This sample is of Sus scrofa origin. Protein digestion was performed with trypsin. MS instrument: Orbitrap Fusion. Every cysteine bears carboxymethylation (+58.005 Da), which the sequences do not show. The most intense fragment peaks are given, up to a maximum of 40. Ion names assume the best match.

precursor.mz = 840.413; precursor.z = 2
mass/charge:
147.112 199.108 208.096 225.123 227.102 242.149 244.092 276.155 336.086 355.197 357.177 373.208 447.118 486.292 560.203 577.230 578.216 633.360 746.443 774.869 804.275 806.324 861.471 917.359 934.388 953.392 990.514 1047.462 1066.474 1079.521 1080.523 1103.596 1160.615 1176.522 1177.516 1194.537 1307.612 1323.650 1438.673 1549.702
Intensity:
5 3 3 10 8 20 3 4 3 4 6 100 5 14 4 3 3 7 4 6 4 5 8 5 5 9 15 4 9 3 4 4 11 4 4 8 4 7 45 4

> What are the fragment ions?
147.112 is y1 +K; 276.155 is y2 +E; 373.208 is y3 +P; 486.292 is y4 +I; 633.360 is y5 +F; 746.443 is y6 +L; 861.471 is y7 +D; 990.514 is y8 +E; 1103.596 is y9 +L; 1160.615 is y10 +G; 1323.650 is y11 +M[Dioxidation]; 1438.673 is y12 +D; 242.149 is b2 +LQ; 357.177 is b3 +D; 577.230 is b5 +M[Dioxidation]G; 934.388 is b8 +LED; 1047.462 is b9 +L; 1194.537 is b10 +F; 1307.612 is b11 +I; 355.197 is y3-H2O; 1549.702 is y13-NH3; 774.869 is y13-H2O++; 225.123 is b2-NH3; 560.203 is b5-NH3; 917.359 is b8-NH3; 1176.522 is b10-H2O; 1177.516 is b10-NH3; 199.108 is internal PE-CO; 227.102 is internal PE; 244.092 is internal QD; 336.086 is internal DM[Dioxidation]G

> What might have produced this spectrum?
#1 LQDM[Dioxidation]GLEDLFIPEK (confidence 90%)

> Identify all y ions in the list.
y1, y2, y3, y4, y5, y6, y7, y8, y9, y10, y11 and y12.

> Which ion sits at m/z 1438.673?
You are looking at y12 at m/z 1438.673, which corresponds to the last 12 residues (DMGLEDLFIPEK), charge 1+.

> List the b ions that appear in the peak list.
b2, b3, b5, b8, b9, b10 and b11.

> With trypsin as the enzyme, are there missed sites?
Missed cleavages: none.